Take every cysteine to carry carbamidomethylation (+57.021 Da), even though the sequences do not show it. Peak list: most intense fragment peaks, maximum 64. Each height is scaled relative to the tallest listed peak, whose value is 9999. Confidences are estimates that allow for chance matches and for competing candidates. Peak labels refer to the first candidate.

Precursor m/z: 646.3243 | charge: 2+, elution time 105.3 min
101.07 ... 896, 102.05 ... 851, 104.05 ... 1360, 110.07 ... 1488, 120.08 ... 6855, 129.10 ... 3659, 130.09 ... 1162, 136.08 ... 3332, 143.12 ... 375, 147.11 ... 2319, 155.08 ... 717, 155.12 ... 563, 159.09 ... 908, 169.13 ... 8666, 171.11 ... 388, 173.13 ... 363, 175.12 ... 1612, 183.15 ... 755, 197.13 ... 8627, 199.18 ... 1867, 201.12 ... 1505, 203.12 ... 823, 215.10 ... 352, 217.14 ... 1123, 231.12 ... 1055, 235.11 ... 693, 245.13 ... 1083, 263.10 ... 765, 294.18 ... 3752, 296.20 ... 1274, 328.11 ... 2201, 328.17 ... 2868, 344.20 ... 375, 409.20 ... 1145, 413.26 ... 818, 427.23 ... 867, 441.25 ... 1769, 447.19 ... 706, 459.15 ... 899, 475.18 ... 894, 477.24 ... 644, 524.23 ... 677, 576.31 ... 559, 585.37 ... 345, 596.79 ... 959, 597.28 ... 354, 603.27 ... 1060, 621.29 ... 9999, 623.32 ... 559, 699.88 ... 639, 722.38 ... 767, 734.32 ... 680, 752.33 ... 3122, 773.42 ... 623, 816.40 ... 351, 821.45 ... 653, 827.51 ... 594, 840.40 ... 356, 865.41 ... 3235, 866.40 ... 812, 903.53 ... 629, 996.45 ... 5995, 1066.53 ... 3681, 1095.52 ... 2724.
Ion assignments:
- y1, 147.11
- y2, 294.18
- y3, 409.20
- y4, 524.23
- y5, 621.29
- y6, 752.33
- y7, 865.41
- y8, 996.45
- y9, 1095.52
- y10^2, 596.79
- b2, 197.13
- b3, 296.20
- b4, 427.23
- y1-H2O, 129.10
- y1-NH3, 130.09
- y5-H2O, 603.27
- y6-H2O, 734.32
- a2, 169.13
- internal VM-CO, 203.12
- internal ML-CO, 217.14
- internal VM, 231.12
- internal DF-CO, 235.11
- internal ML, 245.13
- internal DF, 263.10
- internal PDD, 328.11
- internal PVM, 328.17
- internal VML, 344.20
- internal PVML, 441.25
- internal MPDD, 459.15
- internal PDDF, 475.18
- M immonium, 104.05
- F immonium, 120.08
Rank 1: VPVMLMPDDFK (prob. 99%)
Modified residues: none; Monoisotopic mass: 1290.6352 Da; Mass error: -0.9 ppm; Matched intensity: 74%; Bonds covered: 10 of 10; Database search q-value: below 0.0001; Organism: Mytilus edulis; Observed mass: 1290.634 Da

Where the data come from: Taxon: Mytilus edulis. Proteolytic enzyme: trypsin. MS/MS acquired on Q Exactive.